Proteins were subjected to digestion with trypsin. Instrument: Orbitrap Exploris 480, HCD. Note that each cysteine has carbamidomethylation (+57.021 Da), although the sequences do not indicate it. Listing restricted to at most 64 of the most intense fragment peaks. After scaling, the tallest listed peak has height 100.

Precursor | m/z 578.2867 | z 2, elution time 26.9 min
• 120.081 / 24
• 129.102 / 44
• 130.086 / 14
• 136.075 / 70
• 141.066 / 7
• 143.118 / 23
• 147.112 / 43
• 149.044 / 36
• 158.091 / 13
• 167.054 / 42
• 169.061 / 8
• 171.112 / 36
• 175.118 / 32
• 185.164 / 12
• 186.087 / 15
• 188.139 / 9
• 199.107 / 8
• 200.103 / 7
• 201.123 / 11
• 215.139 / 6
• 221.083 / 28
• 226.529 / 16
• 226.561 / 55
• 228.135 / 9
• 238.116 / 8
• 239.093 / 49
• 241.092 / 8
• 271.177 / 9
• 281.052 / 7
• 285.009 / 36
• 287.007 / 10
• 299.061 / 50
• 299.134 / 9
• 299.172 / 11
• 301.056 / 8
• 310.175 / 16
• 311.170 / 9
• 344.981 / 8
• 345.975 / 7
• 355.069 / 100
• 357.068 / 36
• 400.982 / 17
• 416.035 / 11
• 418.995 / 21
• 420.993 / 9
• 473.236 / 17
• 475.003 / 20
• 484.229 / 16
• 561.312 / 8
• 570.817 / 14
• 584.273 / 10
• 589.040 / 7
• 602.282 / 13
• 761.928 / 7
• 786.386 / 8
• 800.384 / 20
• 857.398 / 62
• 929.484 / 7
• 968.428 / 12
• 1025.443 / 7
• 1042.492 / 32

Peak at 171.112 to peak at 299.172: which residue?
Gap of 128.060 observed, consistent with residue mass 128.059 for glutamine (Q).

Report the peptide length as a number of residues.
Peptide length = 10 residues.

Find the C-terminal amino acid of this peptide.
The residue is lysine (K).

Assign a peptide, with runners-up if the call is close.
#1 LGQGPTEYYK, probability 99%

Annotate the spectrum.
{"147.11": "y1", "310.18": "y2", "473.24": "y3", "602.28": "y4", "800.38": "y6", "857.40": "y7", "1042.49": "y9", "171.11": "b2", "299.17": "b3", "129.10": "y1-18", "130.09": "y1-17", "584.27": "y4-18", "968.43": "y8-17", "484.23": "y8-18(2+)", "1025.44": "y9-17", "143.12": "a2", "271.18": "a3", "136.08": "imm Y"}

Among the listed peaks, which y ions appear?
y1, y2, y3, y4, y6, y7 and y9.

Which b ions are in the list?
b2 and b3.